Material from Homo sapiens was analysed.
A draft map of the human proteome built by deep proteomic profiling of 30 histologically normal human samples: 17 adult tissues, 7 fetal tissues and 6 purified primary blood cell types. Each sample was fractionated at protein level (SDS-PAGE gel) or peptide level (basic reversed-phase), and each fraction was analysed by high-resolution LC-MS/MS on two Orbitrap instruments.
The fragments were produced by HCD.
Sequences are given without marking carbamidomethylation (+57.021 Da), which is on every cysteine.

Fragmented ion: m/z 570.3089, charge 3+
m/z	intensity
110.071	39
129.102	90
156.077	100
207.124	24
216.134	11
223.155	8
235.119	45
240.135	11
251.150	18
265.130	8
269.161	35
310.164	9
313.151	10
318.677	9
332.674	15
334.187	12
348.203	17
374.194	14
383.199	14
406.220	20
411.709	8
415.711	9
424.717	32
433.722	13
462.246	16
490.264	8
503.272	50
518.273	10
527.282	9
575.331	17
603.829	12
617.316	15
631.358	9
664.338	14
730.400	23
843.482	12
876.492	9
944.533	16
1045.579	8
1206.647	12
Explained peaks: 156.077 is y1+ +H; 269.161 is y2+ +I; 406.220 is y3+ +H; 503.272 is y4+ +P; 617.316 is y5+ +N; 730.400 is y6+ +L; 843.482 is y7+ +I; 944.533 is y8+ +T; 1045.579 is y9+ +T; 527.282 is b5+; 664.338 is b6+ +H; 332.674 is b6++; 383.199 is b7++ +T; 433.722 is b8++ +T; 490.264 is b9++ +I; 1206.647 is b11+ +LN; 603.829 is b11++; 251.150 is y2-H2O+; 313.151 is b3-H2O+; 374.194 is b7-H2O++; 424.717 is b8-H2O++; 207.124 is internal-PH-CO; 216.134 is internal-SK; 235.119 is internal-PH; 334.187 is internal-PVH; 348.203 is internal-PHI; 462.246 is internal-LNPH; 110.071 is immonium H
Match: N(deam)SKPVHTTILNPHIH (99%)
Theoretical neutral mass: 1707.9057 Da
Matched intensity: 76%
Protein: Calcium/calmodulin-dependent protein kinase type II subunit alpha (CAMK2A, Q9UQM7)
Position in protein: 406-420
Species: Homo sapiens
Observed mass: 1707.905 Da